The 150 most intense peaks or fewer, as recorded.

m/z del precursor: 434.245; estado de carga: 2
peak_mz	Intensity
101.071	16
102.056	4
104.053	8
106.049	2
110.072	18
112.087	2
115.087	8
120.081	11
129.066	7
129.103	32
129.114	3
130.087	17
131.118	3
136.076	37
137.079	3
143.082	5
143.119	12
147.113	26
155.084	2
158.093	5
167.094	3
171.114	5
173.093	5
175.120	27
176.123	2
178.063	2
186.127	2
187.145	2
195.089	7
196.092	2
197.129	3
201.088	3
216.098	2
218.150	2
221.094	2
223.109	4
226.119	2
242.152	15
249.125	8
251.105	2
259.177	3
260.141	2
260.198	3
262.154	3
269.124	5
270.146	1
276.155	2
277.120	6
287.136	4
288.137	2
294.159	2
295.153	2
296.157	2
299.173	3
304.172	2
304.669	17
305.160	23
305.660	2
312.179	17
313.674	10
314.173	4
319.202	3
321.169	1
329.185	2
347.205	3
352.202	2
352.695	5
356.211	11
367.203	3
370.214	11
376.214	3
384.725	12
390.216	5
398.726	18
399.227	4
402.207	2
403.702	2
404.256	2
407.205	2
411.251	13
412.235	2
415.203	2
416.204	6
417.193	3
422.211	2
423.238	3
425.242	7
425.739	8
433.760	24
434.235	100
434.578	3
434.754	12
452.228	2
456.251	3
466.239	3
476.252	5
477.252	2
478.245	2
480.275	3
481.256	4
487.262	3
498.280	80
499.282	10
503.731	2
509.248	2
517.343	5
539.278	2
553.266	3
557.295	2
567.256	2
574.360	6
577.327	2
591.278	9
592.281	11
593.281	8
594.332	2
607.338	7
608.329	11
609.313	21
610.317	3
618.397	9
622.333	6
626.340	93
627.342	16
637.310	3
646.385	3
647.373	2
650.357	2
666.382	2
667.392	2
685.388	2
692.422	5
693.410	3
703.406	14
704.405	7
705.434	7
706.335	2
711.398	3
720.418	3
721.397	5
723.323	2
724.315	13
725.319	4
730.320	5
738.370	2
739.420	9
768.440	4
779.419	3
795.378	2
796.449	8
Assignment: AGIQSVHR (99%)
Modifications: none | Cleavages seen: 7 of 7 | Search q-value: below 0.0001 | From protein: Putative glutamine transport system permease protein GlnP (DVU_0967, Q72DG2) | Measured neutral mass: 866.475 Da
Explained peaks:
101.071,a2
110.072,immonium H
112.087,immonium R-NH3
129.066,b2
129.114,immonium R
143.119,int(GI-CO)
158.093,y1-NH3
171.114,int(GI)
175.120,y1
176.123,y1 isotope
216.098,int(QS)
242.152,b3
295.153,y2-NH3
299.173,int(GIQ)
304.669,y5-H2O++
305.160,y5-NH3++
305.660,y5-NH3++ isotope
312.179,y2
313.674,y5++
314.173,y5++ isotope
329.185,int(IQS)
352.202,b4-H2O
370.214,b4
390.216,y7-NH3++
398.726,y7++
399.227,y7++ isotope
411.251,y3
425.242,precursor-H2O++
425.739,precursor-H2O++ isotope
452.228,int(QSVH)
480.275,y4-H2O
481.256,y4-NH3
498.280,y4
499.282,y4 isotope
539.278,b6-NH3
608.329,y5-H2O
609.313,y5-NH3
610.317,y5-NH3 isotope
626.340,y5
627.342,y5 isotope
739.420,y6
779.419,y7-NH3
796.449,y7

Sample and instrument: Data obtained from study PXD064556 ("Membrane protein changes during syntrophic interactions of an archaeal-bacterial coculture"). The study's record names Nitratidesulfovibrio vulgaris str. Hildenborough and Methanococcus maripaludis S2. The sample: material: whole cells; medium: CCMA medium, anaerobic, 37 °C; time: stationary phase. The digestion used trypsin. Mass spectrometer Orbitrap Exploris 480, fragmentation HCD.